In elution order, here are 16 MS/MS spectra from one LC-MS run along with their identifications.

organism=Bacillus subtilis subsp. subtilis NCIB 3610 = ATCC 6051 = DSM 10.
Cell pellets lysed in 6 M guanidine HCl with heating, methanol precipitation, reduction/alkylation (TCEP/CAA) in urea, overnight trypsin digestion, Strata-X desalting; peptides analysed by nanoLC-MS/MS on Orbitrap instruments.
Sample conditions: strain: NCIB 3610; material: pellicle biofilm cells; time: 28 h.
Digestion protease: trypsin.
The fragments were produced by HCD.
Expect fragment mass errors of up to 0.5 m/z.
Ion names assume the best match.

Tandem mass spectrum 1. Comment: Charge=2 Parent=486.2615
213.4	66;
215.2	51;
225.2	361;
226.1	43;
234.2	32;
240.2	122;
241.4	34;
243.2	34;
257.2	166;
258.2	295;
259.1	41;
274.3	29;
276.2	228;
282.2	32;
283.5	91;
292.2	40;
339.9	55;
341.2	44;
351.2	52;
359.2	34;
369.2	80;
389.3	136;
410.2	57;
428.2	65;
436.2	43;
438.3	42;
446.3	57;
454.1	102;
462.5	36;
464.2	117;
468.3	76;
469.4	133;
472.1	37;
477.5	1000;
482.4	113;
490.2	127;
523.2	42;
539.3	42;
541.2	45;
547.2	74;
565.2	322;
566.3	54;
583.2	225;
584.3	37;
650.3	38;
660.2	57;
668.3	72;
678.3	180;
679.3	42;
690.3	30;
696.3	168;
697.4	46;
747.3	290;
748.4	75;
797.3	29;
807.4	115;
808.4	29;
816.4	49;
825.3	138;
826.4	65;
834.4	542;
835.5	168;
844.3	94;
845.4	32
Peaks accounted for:
| m/z | ion |
|---|---|
| 225.2 | b2 |
| 258.2 | y2-H2O |
| 276.2 | y2 |
| 282.2 | b3 |
| 351.2 | b4-H2O |
| 369.2 | b4 |
| 389.3 | y3 |
| 464.2 | b5-H2O |
| 477.5 | precursor-H2O²⁺ |
| 490.2 | y4 |
| 565.2 | b6-H2O |
| 566.3 | b6-H2O iso1 |
| 583.2 | b6 |
| 584.3 | b6 iso1 |
| 678.3 | b7-H2O |
| 679.3 | b7-H2O iso1 |
| 690.3 | y6 |
| 696.3 | b7 |
| 697.4 | b7 iso1 |
| 747.3 | y7 |
| 748.4 | y7 iso1 |
| 797.3 | a8 |
| 807.4 | b8-H2O |
| 808.4 | b8-H2O iso1 |
| 816.4 | y8-H2O |
| 825.3 | b8 |
| 826.4 | b8 iso1 |
| 834.4 | y8 |
| 835.5 | y8 iso1 |
Interpretation: HSGSITLEK [99%]

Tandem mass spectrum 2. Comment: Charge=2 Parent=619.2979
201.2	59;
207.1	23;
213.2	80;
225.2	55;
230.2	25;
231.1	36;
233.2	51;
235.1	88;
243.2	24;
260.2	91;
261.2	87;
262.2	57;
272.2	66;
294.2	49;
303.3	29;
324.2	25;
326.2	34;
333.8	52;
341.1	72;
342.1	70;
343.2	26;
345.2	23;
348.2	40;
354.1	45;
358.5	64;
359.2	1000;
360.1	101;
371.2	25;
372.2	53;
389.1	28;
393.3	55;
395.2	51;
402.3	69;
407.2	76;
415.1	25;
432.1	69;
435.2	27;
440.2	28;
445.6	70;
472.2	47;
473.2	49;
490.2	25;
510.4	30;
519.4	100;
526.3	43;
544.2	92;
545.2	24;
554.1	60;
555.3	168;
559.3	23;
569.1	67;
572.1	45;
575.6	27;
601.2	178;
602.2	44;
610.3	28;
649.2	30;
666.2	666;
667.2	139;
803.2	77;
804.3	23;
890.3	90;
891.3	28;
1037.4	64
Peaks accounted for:
| m/z | ion |
|---|---|
| 201.2 | b2 |
| 272.2 | y2 |
| 348.2 | b3 |
| 407.2 | a4 |
| 415.1 | y3-NH3 |
| 432.1 | y3 |
| 435.2 | b4 |
| 445.6 | y7²⁺ |
| 519.4 | y8²⁺ |
| 544.2 | a5 |
| 554.1 | b5-H2O |
| 569.1 | y4 |
| 572.1 | b5 |
| 649.2 | y5-NH3 |
| 666.2 | y5 |
| 667.2 | y5 iso1 |
| 803.2 | y6 |
| 804.3 | y6 iso1 |
| 890.3 | y7 |
| 891.3 | y7 iso1 |
| 1037.4 | y8 |
Interpretation: SLFSHPHC[Carbamidomethyl]PR [99%]

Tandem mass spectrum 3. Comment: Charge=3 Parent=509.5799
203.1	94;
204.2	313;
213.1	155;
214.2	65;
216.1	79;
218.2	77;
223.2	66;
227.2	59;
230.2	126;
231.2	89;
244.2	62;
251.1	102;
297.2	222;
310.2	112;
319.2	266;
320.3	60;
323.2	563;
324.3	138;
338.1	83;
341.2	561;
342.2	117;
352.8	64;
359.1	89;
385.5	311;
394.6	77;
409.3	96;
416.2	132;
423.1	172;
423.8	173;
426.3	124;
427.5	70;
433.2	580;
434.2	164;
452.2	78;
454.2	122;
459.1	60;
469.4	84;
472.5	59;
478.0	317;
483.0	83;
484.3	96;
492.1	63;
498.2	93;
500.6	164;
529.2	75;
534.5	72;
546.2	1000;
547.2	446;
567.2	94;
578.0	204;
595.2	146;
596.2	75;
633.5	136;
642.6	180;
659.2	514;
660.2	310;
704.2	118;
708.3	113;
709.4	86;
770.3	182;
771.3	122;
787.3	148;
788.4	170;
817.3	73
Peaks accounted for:
| m/z | ion |
|---|---|
| 216.1 | a2 |
| 218.2 | y2 |
| 244.2 | b2 |
| 352.8 | y6²⁺ |
| 385.5 | y10³⁺ |
| 409.3 | y7²⁺ |
| 452.2 | y4 |
| 478.0 | y8²⁺ |
| 529.2 | b9-H2O²⁺ |
| 534.5 | y9²⁺ |
| 567.2 | y5 |
| 578.0 | y10²⁺ |
| 642.6 | y11²⁺ |
| 704.2 | y6 |
| 817.3 | y7 |
Interpretation: NEESIHLHDAYAK [90%]

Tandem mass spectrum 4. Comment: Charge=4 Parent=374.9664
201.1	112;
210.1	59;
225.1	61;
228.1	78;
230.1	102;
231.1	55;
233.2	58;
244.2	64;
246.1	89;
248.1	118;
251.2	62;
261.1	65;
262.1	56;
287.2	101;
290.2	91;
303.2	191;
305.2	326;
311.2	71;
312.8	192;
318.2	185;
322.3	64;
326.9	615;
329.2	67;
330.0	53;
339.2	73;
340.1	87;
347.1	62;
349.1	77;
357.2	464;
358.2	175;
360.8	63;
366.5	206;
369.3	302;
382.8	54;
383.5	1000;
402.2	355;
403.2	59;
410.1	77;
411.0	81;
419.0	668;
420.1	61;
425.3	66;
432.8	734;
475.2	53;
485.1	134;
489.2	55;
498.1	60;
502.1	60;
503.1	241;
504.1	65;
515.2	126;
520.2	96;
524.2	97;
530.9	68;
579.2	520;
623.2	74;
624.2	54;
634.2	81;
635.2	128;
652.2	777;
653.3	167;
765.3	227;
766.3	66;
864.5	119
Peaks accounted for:
| m/z | ion |
|---|---|
| 201.1 | b4²⁺ or y4-H2O²⁺ |
| 225.1 | b2-NH3 |
| 230.1 | y2-H2O |
| 248.1 | y2 |
| 287.2 | y3-H2O |
| 305.2 | y3 |
| 311.2 | b3-H2O |
| 326.9 | b6²⁺ or b9³⁺ |
| 329.2 | b3 |
| 366.5 | y7²⁺ or y10³⁺ |
| 383.5 | b7²⁺ |
| 432.8 | b8²⁺ |
| 489.2 | b9²⁺ |
| 503.1 | y5-NH3 |
| 504.1 | y5-NH3 iso1 |
| 515.2 | b5 |
| 520.2 | y5 |
| 634.2 | b6-H2O |
| 635.2 | b6-NH3 |
| 652.2 | b6 |
| 653.3 | b6 iso1 |
| 765.3 | b7 |
| 766.3 | b7 iso1 |
| 864.5 | b8 |
Interpretation: KLSADHLVITNGTK [99%]

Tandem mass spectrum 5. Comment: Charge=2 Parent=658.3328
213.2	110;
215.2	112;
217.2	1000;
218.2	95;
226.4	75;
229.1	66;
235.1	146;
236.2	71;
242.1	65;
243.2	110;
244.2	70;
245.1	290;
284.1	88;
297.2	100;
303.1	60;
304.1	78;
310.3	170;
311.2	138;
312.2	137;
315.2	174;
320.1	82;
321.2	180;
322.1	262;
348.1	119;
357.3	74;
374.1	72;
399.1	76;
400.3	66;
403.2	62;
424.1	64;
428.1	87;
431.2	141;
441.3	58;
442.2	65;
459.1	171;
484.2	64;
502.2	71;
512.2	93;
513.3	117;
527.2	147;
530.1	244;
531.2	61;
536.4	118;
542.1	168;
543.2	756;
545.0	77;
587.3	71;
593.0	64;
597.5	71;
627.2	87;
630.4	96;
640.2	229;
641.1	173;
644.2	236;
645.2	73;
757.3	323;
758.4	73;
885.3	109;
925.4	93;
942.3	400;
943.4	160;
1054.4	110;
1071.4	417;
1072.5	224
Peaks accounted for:
| m/z | ion |
|---|---|
| 217.2 | a2 |
| 245.1 | b2 |
| 304.1 | y2-H2O |
| 322.1 | y2 |
| 374.1 | b3 |
| 403.2 | a4 |
| 431.2 | b4 |
| 442.2 | y3-NH3 |
| 459.1 | y3 |
| 512.2 | y4-H2O |
| 530.1 | y4 |
| 536.4 | y9²⁺ |
| 542.1 | b5-NH3 |
| 627.2 | y5-NH3 |
| 644.2 | y5 |
| 645.2 | y5 iso1 |
| 757.3 | y6 |
| 758.4 | y6 iso1 |
| 885.3 | y7 |
| 925.4 | y8-NH3 |
| 942.3 | y8 |
| 943.4 | y8 iso1 |
| 1054.4 | y9-NH3 |
| 1071.4 | y9 |
| 1072.5 | y9 iso1 |
Interpretation: MLEGQLNAHFR [99%]

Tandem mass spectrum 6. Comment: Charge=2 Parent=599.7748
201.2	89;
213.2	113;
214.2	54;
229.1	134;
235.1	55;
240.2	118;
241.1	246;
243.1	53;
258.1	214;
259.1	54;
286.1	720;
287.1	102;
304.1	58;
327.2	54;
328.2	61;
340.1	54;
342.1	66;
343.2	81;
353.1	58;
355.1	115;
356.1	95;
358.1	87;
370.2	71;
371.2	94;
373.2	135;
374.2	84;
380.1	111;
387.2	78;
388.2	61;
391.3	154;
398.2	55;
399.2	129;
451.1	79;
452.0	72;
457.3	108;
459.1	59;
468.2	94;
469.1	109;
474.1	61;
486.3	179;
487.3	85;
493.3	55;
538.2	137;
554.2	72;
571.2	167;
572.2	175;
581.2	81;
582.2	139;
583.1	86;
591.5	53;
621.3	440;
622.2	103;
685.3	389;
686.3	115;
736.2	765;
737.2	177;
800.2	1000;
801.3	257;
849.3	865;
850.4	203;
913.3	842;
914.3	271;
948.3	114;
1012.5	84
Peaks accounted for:
| m/z | ion |
|---|---|
| 258.1 | a3 |
| 286.1 | b3 |
| 304.1 | y2 |
| 343.2 | y5²⁺ |
| 371.2 | a4 |
| 391.3 | y3 |
| 399.2 | b4 |
| 457.3 | y7²⁺ |
| 538.2 | y4 |
| 685.3 | y5 |
| 686.3 | y5 iso1 |
| 800.2 | y6 |
| 801.3 | y6 iso1 |
| 913.3 | y7 |
| 914.3 | y7 iso1 |
| 1012.5 | y8 |
Interpretation: DAVIDFM[Oxidation]SER [99%]

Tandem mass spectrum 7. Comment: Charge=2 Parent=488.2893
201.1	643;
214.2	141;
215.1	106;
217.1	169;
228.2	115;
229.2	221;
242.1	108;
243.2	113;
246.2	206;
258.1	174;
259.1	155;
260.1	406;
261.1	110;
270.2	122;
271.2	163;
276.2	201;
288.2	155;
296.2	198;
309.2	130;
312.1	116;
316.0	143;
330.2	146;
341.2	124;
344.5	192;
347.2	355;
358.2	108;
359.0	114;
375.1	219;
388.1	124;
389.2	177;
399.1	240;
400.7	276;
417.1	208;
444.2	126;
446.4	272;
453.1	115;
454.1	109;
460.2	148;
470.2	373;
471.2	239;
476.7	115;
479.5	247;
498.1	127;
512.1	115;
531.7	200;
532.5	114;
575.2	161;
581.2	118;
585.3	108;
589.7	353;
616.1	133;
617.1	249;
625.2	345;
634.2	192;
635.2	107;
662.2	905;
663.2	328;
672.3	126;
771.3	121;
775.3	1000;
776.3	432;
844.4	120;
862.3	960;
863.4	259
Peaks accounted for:
| m/z | ion |
|---|---|
| 201.1 | b2 |
| 228.2 | y2-H2O |
| 246.2 | y2 |
| 296.2 | b3-H2O |
| 347.2 | y3 |
| 446.4 | y4 |
| 479.5 | precursor-H2O²⁺ |
| 575.2 | y5 |
| 662.2 | y6 |
| 663.2 | y6 iso1 |
| 775.3 | y7 |
| 776.3 | y7 iso1 |
| 862.3 | y8 |
| 863.4 | y8 iso1 |
Interpretation: LSLSEVTVK [99%]

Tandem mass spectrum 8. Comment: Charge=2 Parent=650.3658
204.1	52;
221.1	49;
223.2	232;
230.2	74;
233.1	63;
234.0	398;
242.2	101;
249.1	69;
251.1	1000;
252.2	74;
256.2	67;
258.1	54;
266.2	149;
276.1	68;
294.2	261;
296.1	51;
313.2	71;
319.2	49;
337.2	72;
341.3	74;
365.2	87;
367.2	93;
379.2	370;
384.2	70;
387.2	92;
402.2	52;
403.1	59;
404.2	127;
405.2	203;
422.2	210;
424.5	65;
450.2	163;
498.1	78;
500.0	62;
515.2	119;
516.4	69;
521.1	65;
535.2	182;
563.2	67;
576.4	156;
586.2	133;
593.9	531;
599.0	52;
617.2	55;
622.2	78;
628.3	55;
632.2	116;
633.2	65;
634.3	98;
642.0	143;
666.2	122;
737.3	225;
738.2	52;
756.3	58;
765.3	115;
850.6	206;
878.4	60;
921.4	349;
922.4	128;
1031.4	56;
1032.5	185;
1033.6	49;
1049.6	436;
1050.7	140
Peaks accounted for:
| m/z | ion |
|---|---|
| 223.2 | a2 |
| 233.1 | b2-H2O |
| 251.1 | b2 |
| 276.1 | y2-H2O |
| 294.2 | y2 |
| 379.2 | b3 |
| 404.2 | y3-H2O |
| 405.2 | y3-NH3 |
| 422.2 | y3 |
| 450.2 | b4 |
| 535.2 | y4 |
| 563.2 | b5 |
| 593.9 | y10²⁺ |
| 617.2 | b6-NH3 |
| 634.3 | b6 |
| 666.2 | y5 |
| 737.3 | y6 |
| 738.2 | y6 iso1 |
| 765.3 | b7 |
| 850.6 | y7 |
| 878.4 | b8 |
| 921.4 | y8 |
| 922.4 | y8 iso1 |
| 1032.5 | y9-NH3 |
| 1033.6 | y9-NH3 iso1 |
| 1049.6 | y9 |
| 1050.7 | y9 iso1 |
Interpretation: IHQAIAMIQFK [99%]

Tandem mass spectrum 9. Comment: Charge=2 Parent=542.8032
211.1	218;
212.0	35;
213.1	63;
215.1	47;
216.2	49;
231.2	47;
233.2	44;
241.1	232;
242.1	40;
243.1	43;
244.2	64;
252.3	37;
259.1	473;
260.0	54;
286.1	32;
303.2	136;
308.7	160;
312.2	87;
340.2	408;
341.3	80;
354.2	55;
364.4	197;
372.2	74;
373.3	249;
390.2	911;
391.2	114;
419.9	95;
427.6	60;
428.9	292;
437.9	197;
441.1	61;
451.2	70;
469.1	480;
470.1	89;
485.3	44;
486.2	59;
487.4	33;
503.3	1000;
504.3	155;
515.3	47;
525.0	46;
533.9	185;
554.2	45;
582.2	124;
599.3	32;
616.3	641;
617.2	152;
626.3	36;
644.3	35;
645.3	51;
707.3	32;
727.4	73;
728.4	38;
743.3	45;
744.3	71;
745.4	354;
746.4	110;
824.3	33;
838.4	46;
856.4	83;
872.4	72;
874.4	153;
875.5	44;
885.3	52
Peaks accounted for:
| m/z | ion |
|---|---|
| 211.1 | b2 |
| 286.1 | y2-NH3 |
| 303.2 | y2 |
| 308.7 | y5²⁺ |
| 312.2 | a3 |
| 340.2 | b3 |
| 364.4 | y6-H2O²⁺ |
| 372.2 | y3-H2O |
| 373.3 | y6²⁺ |
| 390.2 | y3 |
| 391.2 | y3 iso1 |
| 428.9 | y7-H2O²⁺ |
| 437.9 | y7²⁺ |
| 441.1 | a4 |
| 451.2 | b4-H2O |
| 469.1 | b4 |
| 470.1 | b4 iso1 |
| 485.3 | y4-H2O |
| 486.2 | y4-NH3 |
| 503.3 | y4 |
| 504.3 | y4 iso1 |
| 533.9 | precursor-H2O²⁺ |
| 582.2 | b5 |
| 599.3 | y5-NH3 |
| 616.3 | y5 |
| 617.2 | y5 iso1 |
| 727.4 | y6-H2O |
| 745.4 | y6 |
| 746.4 | y6 iso1 |
| 856.4 | y7-H2O |
| 874.4 | y7 |
| 875.5 | y7 iso1 |
Interpretation: [Gln->pyro-Glu]-QVEELLSKR [99%]

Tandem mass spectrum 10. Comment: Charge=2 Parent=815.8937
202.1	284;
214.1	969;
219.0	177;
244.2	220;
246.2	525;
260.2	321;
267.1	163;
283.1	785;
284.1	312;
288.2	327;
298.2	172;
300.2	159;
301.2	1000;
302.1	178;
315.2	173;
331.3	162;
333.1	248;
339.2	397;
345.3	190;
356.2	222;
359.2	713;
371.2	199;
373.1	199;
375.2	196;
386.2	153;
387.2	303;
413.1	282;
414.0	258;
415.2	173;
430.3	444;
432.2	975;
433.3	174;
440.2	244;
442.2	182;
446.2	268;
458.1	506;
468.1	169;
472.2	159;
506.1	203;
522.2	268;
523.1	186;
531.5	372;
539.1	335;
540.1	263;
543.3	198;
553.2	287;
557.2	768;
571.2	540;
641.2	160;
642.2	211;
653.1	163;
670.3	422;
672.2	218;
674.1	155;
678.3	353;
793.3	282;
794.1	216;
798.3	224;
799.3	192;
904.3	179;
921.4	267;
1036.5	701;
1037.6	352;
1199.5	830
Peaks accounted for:
| m/z | ion |
|---|---|
| 214.1 | b2 |
| 246.2 | y2 |
| 283.1 | b3-H2O |
| 301.2 | b3 |
| 345.3 | y3 |
| 432.2 | b4 or y4 |
| 531.5 | y5 |
| 678.3 | y6 |
| 921.4 | y8 |
| 1036.5 | y9 |
| 1037.6 | y9 iso1 |
| 1199.5 | y10 |
Interpretation: VNSMYDQDFVSVVK [99%]

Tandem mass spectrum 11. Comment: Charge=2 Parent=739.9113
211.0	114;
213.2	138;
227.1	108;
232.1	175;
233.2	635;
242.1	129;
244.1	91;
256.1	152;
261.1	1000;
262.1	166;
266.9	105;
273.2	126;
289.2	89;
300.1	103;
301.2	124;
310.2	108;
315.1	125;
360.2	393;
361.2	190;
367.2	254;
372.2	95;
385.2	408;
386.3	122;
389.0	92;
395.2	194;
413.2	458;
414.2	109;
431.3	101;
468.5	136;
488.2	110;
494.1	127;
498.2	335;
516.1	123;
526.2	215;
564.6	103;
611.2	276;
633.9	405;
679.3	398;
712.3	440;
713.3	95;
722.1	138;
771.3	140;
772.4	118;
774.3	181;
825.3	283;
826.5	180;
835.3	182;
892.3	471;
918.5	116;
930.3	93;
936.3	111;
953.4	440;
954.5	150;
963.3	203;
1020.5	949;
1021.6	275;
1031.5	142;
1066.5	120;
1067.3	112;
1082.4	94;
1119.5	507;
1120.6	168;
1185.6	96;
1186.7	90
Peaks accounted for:
| m/z | ion |
|---|---|
| 232.1 | y2 |
| 233.2 | a2 |
| 261.1 | b2 |
| 289.2 | y3 |
| 360.2 | b3 |
| 385.2 | y4-NH3 |
| 386.3 | y4-NH3 iso1 |
| 431.3 | a4 |
| 488.2 | a5 |
| 498.2 | b5-H2O |
| 516.1 | b5 |
| 679.3 | y7 |
| 835.3 | y9 |
| 892.3 | y10 |
| 963.3 | y11 |
| 1020.5 | y12 |
| 1021.6 | y12 iso1 |
| 1119.5 | y13 |
| 1120.6 | y13 iso1 |
Interpretation: FLVVGAGGVGGYIGGR [99%]

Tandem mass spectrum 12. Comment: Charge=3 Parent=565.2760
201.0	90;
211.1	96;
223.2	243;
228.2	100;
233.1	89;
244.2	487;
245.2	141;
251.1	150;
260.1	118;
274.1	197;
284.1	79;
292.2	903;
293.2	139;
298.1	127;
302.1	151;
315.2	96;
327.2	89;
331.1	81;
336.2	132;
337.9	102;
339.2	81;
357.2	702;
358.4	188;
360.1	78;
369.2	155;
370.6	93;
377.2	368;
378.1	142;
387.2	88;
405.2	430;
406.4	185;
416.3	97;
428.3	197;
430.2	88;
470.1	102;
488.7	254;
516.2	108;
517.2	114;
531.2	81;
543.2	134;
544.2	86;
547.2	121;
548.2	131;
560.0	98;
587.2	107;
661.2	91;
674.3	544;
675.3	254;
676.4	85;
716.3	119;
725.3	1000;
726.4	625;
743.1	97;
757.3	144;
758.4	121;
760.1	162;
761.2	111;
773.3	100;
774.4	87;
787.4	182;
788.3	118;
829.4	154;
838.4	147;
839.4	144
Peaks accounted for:
| m/z | ion |
|---|---|
| 244.2 | y2 |
| 357.2 | y3 |
| 358.4 | y3 iso1 |
| 360.1 | b3 |
| 587.2 | y5 |
| 674.3 | y6 |
| 675.3 | y6 iso1 |
| 725.3 | y13²⁺ |
| 787.4 | y7 |
| 788.3 | y7 iso1 |
Interpretation: NMNEAEAFLSTELPK [99%]

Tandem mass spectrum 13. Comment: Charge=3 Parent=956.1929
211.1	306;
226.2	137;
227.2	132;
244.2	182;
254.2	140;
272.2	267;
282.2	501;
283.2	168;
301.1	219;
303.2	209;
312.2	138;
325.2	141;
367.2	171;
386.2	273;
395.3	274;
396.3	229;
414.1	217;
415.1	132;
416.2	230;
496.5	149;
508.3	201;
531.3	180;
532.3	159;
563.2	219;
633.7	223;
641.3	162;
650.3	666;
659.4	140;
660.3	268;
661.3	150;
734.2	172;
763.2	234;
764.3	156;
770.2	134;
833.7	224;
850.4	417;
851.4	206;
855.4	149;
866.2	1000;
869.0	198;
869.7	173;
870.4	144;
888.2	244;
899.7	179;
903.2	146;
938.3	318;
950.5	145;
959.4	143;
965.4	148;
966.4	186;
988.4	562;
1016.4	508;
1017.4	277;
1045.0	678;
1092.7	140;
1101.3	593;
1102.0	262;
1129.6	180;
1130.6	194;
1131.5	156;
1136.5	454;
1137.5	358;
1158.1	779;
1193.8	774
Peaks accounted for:
| m/z | ion |
|---|---|
| 244.2 | a3 |
| 272.2 | b3 |
| 414.1 | y3-H2O |
| 531.3 | y4 |
| 633.7 | y11²⁺ |
| 660.3 | y5 |
| 661.3 | y5 iso1 |
| 833.7 | y14²⁺ or y22³⁺ |
| 866.2 | y23³⁺ |
| 869.0 | y15²⁺ |
| 869.7 | b16²⁺ |
| 870.4 | y7-H2O |
| 899.7 | y24³⁺ |
| 959.4 | y8 |
| 988.4 | y17²⁺ |
| 1016.4 | y9 |
| 1017.4 | y9 iso1 |
| 1045.0 | y18²⁺ |
| 1101.3 | y19²⁺ |
| 1129.6 | y10 |
| 1130.6 | b11 |
| 1131.5 | b11 iso1 |
Interpretation: GLTPLAILLTHAHFDHIGALDEVREK [98%]

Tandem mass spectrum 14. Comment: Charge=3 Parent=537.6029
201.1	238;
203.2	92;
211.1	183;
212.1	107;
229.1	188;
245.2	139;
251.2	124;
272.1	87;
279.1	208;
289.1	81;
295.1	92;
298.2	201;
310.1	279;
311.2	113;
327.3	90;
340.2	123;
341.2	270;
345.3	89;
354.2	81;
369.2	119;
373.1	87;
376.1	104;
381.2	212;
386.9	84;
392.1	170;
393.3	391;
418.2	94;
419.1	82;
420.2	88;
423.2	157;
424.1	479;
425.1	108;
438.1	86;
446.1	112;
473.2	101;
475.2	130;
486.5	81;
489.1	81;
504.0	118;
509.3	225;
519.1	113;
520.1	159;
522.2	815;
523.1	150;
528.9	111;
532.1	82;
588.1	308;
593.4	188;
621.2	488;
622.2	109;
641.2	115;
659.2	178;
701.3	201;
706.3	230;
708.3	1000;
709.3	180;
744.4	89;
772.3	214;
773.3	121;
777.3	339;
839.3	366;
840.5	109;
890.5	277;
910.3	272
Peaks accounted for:
| m/z | ion |
|---|---|
| 279.1 | b2 |
| 376.1 | y3-NH3 |
| 386.9 | b7²⁺ |
| 392.1 | b3 |
| 393.3 | y3 |
| 420.2 | y7²⁺ |
| 489.1 | b4 |
| 522.2 | y4 |
| 523.1 | y4 iso1 |
| 588.1 | b5 |
| 621.2 | y5 |
| 622.2 | y5 iso1 |
| 701.3 | b6 |
| 708.3 | y6 |
| 709.3 | y6 iso1 |
| 772.3 | b7 |
| 773.3 | b7 iso1 |
| 839.3 | y7 |
| 840.5 | y7 iso1 |
| 910.3 | y8 |
Interpretation: YDIPVLAMSVESMR [99%]

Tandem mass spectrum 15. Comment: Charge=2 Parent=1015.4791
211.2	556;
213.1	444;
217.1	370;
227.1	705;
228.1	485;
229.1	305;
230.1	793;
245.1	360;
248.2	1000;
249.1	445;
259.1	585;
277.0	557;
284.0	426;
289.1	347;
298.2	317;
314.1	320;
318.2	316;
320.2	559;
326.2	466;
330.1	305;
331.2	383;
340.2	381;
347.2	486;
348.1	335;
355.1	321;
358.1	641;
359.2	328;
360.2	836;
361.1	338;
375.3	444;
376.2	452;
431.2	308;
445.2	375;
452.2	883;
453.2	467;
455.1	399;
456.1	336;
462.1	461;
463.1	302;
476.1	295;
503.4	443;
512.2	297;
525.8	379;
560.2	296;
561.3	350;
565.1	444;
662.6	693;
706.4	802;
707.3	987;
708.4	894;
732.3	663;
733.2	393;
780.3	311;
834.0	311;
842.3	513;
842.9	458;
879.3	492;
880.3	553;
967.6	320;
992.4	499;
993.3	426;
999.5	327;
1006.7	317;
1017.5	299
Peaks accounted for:
| m/z | ion |
|---|---|
| 277.0 | b2 |
| 375.3 | y3 |
| 376.2 | b3 |
| 476.1 | a4 |
| 561.3 | y4 |
| 732.3 | y6 |
| 733.2 | y6 iso1 |
| 879.3 | y7 |
| 992.4 | y8 |
| 1006.7 | precursor-H2O²⁺ |
Interpretation: EM[Oxidation]VQC[Carbamidomethyl]QFVIFGNWLDK [90%]

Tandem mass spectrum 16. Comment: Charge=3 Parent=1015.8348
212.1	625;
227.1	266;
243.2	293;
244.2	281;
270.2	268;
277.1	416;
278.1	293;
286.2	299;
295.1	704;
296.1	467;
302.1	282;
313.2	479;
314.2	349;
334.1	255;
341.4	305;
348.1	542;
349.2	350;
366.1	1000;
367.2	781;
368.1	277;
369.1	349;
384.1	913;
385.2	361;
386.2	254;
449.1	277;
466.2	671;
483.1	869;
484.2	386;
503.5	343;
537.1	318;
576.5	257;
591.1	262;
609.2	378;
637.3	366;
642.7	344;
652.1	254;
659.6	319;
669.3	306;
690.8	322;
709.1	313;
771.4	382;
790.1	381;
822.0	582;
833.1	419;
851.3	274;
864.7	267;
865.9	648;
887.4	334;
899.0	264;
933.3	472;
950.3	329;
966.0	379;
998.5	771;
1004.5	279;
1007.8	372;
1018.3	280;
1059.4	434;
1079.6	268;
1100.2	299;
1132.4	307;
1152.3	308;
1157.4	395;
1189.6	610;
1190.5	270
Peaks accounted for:
| m/z | ion |
|---|---|
| 212.1 | b2 |
| 313.2 | b3 |
| 384.1 | b4 |
| 483.1 | b5 |
| 484.2 | b5 iso1 |
| 637.3 | y5 |
| 669.3 | b6 |
| 851.3 | y7 |
| 864.7 | y15²⁺ |
| 950.3 | y8 |
Interpretation: NPTAVWDFWSLSPESLHQVTILM[Oxidation]SDR [90%]